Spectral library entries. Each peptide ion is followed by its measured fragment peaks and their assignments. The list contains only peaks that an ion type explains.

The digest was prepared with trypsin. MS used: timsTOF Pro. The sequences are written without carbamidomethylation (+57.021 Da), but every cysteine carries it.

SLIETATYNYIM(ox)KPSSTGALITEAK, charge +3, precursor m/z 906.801
#1 330.168 : 38 y3-NH3
#2 443.246 : 128 b4
#3 448.241 : 38 y4
#4 526.285 : 200 b5-H2O
#5 544.292 : 55 b5
#6 587.815 : 99 y12²⁺
#7 597.320 : 126 b6-H2O
#8 651.866 : 65 y13²⁺
#9 716.375 : 89 b7
#10 781.923 : 165 y15²⁺
#11 782.423 : 193 y15²⁺ isotope
#12 802.464 : 167 y8
#13 899.936 : 46 b16-NH3²⁺
#14 903.512 : 95 y9
#15 1079.043 : 68 y20-H2O²⁺
#16 1174.624 : 111 y12
#17 1194.587 : 97 y22-NH3²⁺
#18 2003.008 : 492 y18
#19 2104.059 : 575 y19
#20 2175.091 : 773 y20
#21 2212.142 : 113 y21-CH4SO
#22 2258.136 : 135 y21-H2O
#23 2276.138 : 837 y21
#24 2405.177 : 1000 y22
#25 2500.248 : 415 y23-H2O
#26 2518.262 : 232 y23
Estimated confidence: 99%

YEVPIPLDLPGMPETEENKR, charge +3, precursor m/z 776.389
#1 265.115 : 28 a2
#2 293.111 : 118 b2
#3 326.168 : 79 internal-EVP
#4 392.179 : 73 b3
#5 439.253 : 66 internal-EVPI
#6 489.231 : 25 b4
#7 501.742 : 62 y8²⁺
#8 512.216 : 15 internal-PGMPE
#9 536.304 : 40 internal-PIPLD
#10 546.294 : 23 y4
#11 602.314 : 25 b5
#12 644.297 : 123 y11²⁺
#13 649.388 : 71 internal-PIPLDL
#14 679.019 : 63 y18³⁺
#15 794.446 : 13 b7-H2O
#16 814.894 : 19 y14²⁺
#17 854.413 : 23 y15-H2O²⁺
#18 959.483 : 12 y17-H2O²⁺
#19 1002.481 : 104 y8
#20 1190.545 : 14 y10
#21 1287.589 : 149 y11
#22 1400.676 : 83 y12
#23 1515.708 : 41 y13
#24 1725.844 : 1000 y15
#25 1838.932 : 38 y16
#26 1935.977 : 326 y17
Estimated confidence: 99%

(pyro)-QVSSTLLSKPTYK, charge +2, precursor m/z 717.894
#1 310.175 : 23 y2
#2 367.158 : 18 b4-H2O
#3 468.207 : 141 b5-H2O
#4 486.218 : 57 b5
#5 490.264 : 28 y4-H2O
#6 508.274 : 155 y4
#7 569.328 : 35 y10²⁺
#8 581.290 : 112 b6-H2O
#9 599.299 : 49 b6
#10 612.837 : 17 y11²⁺
#11 636.367 : 71 y5
#12 705.392 : 18 y6-H2O
#13 709.386 : 35 precursor-NH3²⁺
#14 712.383 : 34 b7
#15 723.402 : 278 y6
#16 836.483 : 210 y7
#17 949.567 : 81 y8
#18 1050.616 : 81 y9
#19 1434.780 : 1000 precursor
Estimated confidence: 99%

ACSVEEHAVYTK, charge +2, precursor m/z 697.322
#1 319.103 : 16 b3
#2 400.163 : 36 b4-H2O
#3 411.225 : 61 y3
#4 435.221 : 15 internal-AVYT
#5 471.234 : 16 internal-HAVY
#6 476.179 : 18 internal-CSVE
#7 488.735 : 25 y8²⁺
#8 492.216 : 16 b9²⁺
#9 538.274 : 24 y9²⁺
#10 572.789 : 31 y10-H2O²⁺
#11 581.328 : 88 y5
#12 653.303 : 34 y11-NH3²⁺
#13 661.806 : 149 y11²⁺
#14 676.255 : 21 b6
#15 718.381 : 51 y6
#16 813.312 : 56 b7
#17 847.420 : 38 y7
#18 958.470 : 34 y8-H2O
#19 976.476 : 190 y8
#20 983.417 : 60 b9
#21 1075.539 : 34 y9
#22 1144.547 : 19 y10-H2O
#23 1162.570 : 151 y10
#24 1229.512 : 23 b11-H2O
#25 1247.544 : 29 b11
#26 1393.637 : 1000 precursor
Estimated confidence: 99%